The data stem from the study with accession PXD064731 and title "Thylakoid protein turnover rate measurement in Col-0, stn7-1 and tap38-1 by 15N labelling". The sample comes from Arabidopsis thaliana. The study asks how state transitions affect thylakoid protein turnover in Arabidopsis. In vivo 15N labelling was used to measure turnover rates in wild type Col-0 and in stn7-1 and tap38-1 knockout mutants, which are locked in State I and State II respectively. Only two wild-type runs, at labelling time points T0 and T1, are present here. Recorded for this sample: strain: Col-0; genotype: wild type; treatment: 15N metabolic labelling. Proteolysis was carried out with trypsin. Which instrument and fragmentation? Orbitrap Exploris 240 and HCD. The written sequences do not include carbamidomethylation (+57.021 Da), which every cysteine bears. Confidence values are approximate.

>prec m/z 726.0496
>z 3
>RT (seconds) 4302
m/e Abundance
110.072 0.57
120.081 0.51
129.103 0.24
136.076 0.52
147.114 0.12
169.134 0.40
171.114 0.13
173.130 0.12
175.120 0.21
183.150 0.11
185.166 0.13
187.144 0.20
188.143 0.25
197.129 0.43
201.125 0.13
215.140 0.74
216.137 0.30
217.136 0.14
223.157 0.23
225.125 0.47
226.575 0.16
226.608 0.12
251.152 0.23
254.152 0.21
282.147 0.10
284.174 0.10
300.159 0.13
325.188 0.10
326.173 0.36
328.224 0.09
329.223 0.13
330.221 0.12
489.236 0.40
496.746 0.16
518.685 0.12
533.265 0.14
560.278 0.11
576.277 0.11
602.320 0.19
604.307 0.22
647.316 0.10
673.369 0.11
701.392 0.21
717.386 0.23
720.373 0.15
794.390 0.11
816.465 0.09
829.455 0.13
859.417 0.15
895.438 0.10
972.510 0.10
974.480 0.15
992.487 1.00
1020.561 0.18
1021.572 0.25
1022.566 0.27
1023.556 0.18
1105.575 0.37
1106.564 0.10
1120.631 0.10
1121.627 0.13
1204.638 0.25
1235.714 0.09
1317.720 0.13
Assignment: ELGAPVEYIVLPTFAYEHK
Confidence: 99%
Modified residues: none | Formula: C104H154N22O29 | Calculated mass: 2175.1252 Da | Share of listed intensity explained: 62% | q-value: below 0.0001 | Neutral mass: 2175.127 Da
Fragment annotation:
147.114 y1 +K
284.174 y2 +H
576.277 y4 +YE
647.316 y5 +A
794.390 y6 +F
895.438 y7 +T
992.487 y8 +P
496.746 y8^2
1105.575 y9 +L
1204.638 y10 +V
1317.720 y11 +I
300.159 b3 +ELG
859.417 b8
972.510 b9 +I
129.103 y1-18
974.480 y8-18
225.125 b2-18
282.147 b3-18
215.140 a2
720.373 parent-17^3
169.134 int. PV-28
171.114 int. LG
197.129 int. PV
325.188 int. GAPV
326.173 int. PVE
489.236 int. PVEY
602.320 int. PVEYI
701.392 int. PVEYIV
110.072 Imm-H
120.081 Imm-F
136.076 Imm-Y